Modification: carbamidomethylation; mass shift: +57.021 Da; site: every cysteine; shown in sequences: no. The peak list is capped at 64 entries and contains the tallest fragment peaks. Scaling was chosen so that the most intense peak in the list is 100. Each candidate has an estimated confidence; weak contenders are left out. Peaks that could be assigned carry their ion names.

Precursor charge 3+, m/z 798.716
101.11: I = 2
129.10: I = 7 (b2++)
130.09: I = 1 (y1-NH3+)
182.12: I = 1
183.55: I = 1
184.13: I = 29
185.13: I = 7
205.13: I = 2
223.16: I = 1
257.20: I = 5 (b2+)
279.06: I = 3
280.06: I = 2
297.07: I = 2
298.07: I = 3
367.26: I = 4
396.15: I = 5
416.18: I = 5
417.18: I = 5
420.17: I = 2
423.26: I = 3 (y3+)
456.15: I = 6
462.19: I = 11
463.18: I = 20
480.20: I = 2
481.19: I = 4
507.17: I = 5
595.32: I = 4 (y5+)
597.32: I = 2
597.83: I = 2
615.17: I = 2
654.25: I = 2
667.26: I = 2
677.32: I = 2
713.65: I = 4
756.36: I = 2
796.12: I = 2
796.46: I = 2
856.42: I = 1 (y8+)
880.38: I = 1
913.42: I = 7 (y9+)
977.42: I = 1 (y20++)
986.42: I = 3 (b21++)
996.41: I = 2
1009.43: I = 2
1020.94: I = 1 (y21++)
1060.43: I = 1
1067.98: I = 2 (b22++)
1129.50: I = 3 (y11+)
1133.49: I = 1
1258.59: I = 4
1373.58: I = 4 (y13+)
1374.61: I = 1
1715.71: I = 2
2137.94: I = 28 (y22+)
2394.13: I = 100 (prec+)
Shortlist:
1) KKPSGGSHGGKDESEGGGFGDYLK, good, 90%
PTMs: none
Formula: C102H156N30O37
Intensity explained: 51%
Bond coverage: 10 of 23
Measured neutral mass: 2393.126 Da
Order not shown by the fragments: G5-K11, D12-E13, S14-E15, G17-F19, G20-D21, L23-K24

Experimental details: Sample details: organism: Hordeum vulgare; strain: Golden Promise; material: embryo; extract: phosphopeptide enrichment (HAMMOC, titania). For digestion, trypsin was used. The experiment used TripleTOF 5600 as its mass spectrometer.